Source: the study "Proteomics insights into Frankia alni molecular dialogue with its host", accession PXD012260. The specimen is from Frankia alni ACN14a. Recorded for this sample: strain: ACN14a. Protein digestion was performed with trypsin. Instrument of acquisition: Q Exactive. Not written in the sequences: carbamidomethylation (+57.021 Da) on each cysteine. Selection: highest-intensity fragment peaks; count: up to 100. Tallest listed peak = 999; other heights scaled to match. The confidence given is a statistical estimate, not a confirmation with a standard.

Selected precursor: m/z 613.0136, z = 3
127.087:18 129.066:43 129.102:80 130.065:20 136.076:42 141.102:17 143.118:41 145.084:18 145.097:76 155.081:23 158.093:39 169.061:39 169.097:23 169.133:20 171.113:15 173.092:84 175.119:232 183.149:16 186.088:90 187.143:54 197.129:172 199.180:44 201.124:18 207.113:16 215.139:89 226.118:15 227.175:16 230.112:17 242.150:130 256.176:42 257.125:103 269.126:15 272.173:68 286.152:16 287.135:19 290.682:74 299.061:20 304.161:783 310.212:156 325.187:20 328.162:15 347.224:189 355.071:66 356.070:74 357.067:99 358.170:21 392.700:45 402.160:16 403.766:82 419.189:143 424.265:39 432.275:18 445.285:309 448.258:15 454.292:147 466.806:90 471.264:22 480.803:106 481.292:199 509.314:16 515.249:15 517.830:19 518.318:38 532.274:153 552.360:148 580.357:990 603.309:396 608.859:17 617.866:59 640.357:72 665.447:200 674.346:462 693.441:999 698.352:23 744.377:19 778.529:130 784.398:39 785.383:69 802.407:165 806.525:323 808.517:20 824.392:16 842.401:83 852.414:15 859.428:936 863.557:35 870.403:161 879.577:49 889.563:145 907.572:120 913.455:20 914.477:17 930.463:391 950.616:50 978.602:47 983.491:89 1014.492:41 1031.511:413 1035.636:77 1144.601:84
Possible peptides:
1) RVPAGVLLTAGQAALDER [very high, 99%]
Modified residues: none
Explained intensity: 86%
From protein: Shikimate 5-dehydrogenase (aroE, Q0RF68)
Position in protein: 253-270
Taxon: Frankia alni
Observed mass: 1836.019 Da
Residues whose order the peaks leave open: R1-V2, P3-A4
What each peak is:
internal AG: 129.07
internal PA-CO: 141.10
internal TA-CO: 145.10
internal TA-H2O: 155.08
y1-NH3: 158.09
internal PA: 169.10
internal VP-CO: 169.13
internal TA: 173.09
y1: 175.12
internal GQ: 186.09
internal LT-CO: 187.14
internal VP: 197.13
internal LL-CO: 199.18
internal LT: 215.14
internal PAG: 226.12
internal LL: 227.18
internal TAG: 230.11
b2: 256.18
internal AGQ: 257.13
y2-H2O: 286.15
y2-NH3: 287.14
b6(2+): 290.68
y2: 304.16
internal VPAG: 325.19
internal AGQA: 328.16
b7(2+): 347.22
internal TAGQ: 358.17
y7-H2O(2+): 392.70
y3-NH3: 402.16
b8(2+): 403.77
y3: 419.19
b4: 424.27
b9-H2O(2+): 445.29
b9(2+): 454.29
b10-H2O(2+): 480.80
b5: 481.29
b11-H2O(2+): 509.31
y4-NH3: 515.25
b11(2+): 518.32
y4: 532.27
a6: 552.36
b6: 580.36
y5: 603.31
b13-H2O(2+): 608.86
b13(2+): 617.87
a7: 665.45
y6: 674.35
b7: 693.44
a8: 778.53
y7-H2O: 784.40
y7-NH3: 785.38
y7: 802.41
b8: 806.53
y8-NH3: 842.40
y8: 859.43
a9: 879.58
b9-H2O: 889.56
b9: 907.57
y9: 930.46
a10: 950.62
b10: 978.60
y10-NH3: 1014.49
y10: 1031.51
b11: 1035.64
y11: 1144.60